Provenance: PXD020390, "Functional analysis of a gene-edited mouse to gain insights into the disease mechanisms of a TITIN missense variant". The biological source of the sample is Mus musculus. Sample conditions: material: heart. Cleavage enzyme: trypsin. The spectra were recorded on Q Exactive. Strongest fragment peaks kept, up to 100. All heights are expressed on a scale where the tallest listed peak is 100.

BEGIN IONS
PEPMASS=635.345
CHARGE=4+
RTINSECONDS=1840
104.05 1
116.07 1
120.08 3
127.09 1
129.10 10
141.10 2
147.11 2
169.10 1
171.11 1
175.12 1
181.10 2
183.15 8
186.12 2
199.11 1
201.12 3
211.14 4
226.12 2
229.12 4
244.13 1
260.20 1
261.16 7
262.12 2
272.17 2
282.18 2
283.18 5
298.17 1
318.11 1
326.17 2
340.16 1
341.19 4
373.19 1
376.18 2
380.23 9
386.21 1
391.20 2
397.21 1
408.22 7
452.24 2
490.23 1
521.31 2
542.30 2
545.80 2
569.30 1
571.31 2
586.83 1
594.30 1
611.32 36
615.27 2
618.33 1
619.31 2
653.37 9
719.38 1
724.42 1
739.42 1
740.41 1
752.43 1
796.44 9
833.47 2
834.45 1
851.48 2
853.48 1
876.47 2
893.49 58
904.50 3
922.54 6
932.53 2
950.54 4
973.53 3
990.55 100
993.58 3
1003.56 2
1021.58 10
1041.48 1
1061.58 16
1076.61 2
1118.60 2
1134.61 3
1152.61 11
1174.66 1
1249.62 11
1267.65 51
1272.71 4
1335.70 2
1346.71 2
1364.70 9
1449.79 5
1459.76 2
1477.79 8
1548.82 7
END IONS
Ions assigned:
mz,ion
175.12,y1 +R
272.17,y2 +P
386.21,y3 +N
611.32,y5 +PQ
739.42,y6 +K
796.44,y7 +G
893.49,y8 +P
990.55,y9 +P
1061.58,y10 +A
1174.66,y11 +I
341.19,b3 +PSR
653.37,b6 +PSK
851.48,b8 +PT
950.54,b9 +V
1021.58,b10 +A
1152.61,b11 +M
1267.65,b12 +D
1364.70,b13 +P
1477.79,b14 +I
1548.82,b15 +A
594.30,y5-NH3
876.47,y8-NH3
973.53,y9-NH3
833.47,b8-H2O
834.45,b8-NH3
932.53,b9-H2O
1003.56,b10-H2O
1134.61,b11-H2O
1249.62,b12-H2O
1459.76,b14-H2O
993.58,a10
1449.79,a14
141.10,internal AP-CO
169.10,internal AP
171.11,internal VA
181.10,internal PT-H2O
183.15,internal PI-CO
186.12,internal GK
199.11,internal PT
201.12,internal TV
211.14,internal PI
226.12,internal PQ
282.18,internal PIA
283.18,internal PGK
298.17,internal PTV
318.11,internal AMD
326.17,internal DPI
340.16,internal PQN
380.23,internal PPGK
397.21,internal DPIA
104.05,Imm-M
Sequence: PSRPSKPTVAMDPIAPPGKPQNPR - 99%
PTMs: none | Formula: C111H184N34O32S | Calculated monoisotopic mass: 2537.3537 Da | Cleavages seen: 17 of 23 | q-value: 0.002 | Protein match: Titin (Ttn, A2ASS6) | Observed mass: 2537.351 Da